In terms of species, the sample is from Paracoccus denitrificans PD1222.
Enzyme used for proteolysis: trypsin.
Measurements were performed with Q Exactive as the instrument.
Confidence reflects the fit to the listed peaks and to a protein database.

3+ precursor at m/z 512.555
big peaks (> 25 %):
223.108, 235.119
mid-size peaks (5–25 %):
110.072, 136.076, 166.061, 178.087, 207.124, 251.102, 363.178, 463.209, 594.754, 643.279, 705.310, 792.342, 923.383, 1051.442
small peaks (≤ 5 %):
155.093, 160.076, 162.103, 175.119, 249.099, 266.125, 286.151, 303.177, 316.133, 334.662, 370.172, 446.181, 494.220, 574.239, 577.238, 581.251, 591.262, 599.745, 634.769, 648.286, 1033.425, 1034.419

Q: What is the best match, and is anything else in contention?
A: SYPHQMSGGQC(+57.02)QR (very high)

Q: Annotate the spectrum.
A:
y1	175.12
y2	303.18
y3	463.21
y4	591.26
y5	648.29
y6	705.31
y7	792.34
y8	923.38
y9	1051.44
y10++	594.75
y11++	643.28
b2	251.10
y2-NH3	286.15
y3-NH3	446.18
y4-NH3	574.24
y5-NH3++	316.13
y9-H2O	1033.43
y9-NH3	1034.42
y11-NH3++	634.77
a2	223.11
internal PH-CO	207.12
internal PH	235.12
internal HQ	266.13
internal PHQ	363.18
internal PHQM	494.22
internal PHQMS	581.25
imm H	110.07
imm Y	136.08

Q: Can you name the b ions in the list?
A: b2.